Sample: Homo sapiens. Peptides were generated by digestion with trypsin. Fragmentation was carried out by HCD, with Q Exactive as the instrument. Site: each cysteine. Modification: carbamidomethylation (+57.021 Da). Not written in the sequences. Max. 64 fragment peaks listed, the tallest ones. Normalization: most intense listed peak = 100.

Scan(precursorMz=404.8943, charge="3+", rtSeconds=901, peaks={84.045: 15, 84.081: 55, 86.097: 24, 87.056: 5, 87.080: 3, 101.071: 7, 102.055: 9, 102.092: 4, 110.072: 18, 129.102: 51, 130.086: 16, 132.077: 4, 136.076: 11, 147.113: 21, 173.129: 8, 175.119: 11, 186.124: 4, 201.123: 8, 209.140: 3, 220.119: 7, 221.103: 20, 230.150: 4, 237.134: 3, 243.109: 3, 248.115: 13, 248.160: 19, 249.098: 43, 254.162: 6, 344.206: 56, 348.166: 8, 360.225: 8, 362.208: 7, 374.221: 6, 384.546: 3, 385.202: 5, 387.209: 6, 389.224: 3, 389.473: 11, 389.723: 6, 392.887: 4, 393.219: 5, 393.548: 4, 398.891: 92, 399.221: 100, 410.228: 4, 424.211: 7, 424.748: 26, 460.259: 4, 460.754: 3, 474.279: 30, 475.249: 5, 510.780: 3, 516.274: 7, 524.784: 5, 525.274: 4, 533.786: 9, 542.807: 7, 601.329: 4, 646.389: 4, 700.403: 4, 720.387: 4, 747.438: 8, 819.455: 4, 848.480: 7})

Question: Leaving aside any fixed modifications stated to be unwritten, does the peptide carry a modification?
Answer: No modification to report.

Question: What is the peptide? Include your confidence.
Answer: QHVTTLRETK, probability 99%

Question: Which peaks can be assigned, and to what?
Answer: [(399.221, "prec-NH3^3+"), (398.891, "prec-H2O^3+"), (84.081, "immonium K-NH3"), (129.102, "y1-H2O"), (249.098, "b2-NH3"), (474.279, "y8^2+"), (424.748, "y7^2+"), (86.097, "immonium L/I"), (147.113, "y1"), (248.160, "y2"), (110.072, "immonium H"), (130.086, "y1-NH3"), (84.045, "immonium E-H2O"), (248.115, "b2-H2O"), (533.786, "b9^2+"), (102.055, "immonium E"), (747.438, "y6"), (173.129, "internal-VT-CO"), (348.166, "b3-NH3"), (201.123, "internal-VT"), (516.274, "y4-NH3"), (101.071, "a1"), (362.208, "y9^3+"), (848.480, "y7"), (542.807, "y9^2+"), (374.221, "y6^2+"), (524.784, "b9-H2O^2+"), (230.150, "y2-H2O"), (525.274, "b9-NH3^2+"), (410.228, "b7-NH3^2+"), (646.389, "y5"), (819.455, "b7-NH3"), (209.140, "internal-HV-CO"), (237.134, "internal-HV")]